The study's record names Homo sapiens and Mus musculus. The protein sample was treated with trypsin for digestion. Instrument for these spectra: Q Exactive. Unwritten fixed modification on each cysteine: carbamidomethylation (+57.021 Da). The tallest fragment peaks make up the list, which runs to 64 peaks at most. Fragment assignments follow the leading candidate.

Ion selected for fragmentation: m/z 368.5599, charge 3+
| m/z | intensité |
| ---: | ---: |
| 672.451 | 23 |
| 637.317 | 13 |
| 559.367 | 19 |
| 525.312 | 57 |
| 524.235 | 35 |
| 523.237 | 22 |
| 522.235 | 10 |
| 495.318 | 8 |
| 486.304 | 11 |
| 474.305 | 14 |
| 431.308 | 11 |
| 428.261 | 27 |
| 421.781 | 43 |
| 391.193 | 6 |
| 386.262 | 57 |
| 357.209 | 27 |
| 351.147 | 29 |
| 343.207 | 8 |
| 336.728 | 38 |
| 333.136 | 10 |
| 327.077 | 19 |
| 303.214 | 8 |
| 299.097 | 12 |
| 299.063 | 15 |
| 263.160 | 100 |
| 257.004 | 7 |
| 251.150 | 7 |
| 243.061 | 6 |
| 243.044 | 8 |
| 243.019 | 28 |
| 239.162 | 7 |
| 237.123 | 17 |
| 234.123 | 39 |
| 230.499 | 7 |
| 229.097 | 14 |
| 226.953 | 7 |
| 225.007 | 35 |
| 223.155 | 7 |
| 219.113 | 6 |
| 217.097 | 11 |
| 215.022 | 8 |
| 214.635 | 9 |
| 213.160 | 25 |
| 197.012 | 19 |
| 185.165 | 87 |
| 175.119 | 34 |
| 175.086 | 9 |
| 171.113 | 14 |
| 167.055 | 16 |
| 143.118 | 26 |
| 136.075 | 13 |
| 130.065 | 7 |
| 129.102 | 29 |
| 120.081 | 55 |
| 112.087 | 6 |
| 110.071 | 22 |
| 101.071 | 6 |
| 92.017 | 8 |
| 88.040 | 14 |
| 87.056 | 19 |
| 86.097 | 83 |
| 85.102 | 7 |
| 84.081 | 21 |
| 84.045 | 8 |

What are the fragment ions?
175.119 = y1 +R, 303.214 = y2 +K, 431.308 = y3 +K, 559.367 = y4 +Q, 672.451 = y5 +L, 336.728 = y5^2, 386.262 = y6^2 +V, 421.781 = y7^2 +A, 495.318 = y8^2 +F, 87.056 = a1, 234.123 = a2, 84.045 = imm Q-NH3, 84.081 = imm K-NH3, 86.097 = imm L/I, 101.071 = imm Q, 112.087 = imm R-NH3, 120.081 = imm F

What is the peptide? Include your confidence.
NFAVLQKKR
Confidence: high, 99%
Alternative assignments: none in contention

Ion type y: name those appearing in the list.
y1, y2, y3, y4, y5, y6, y7 and y8.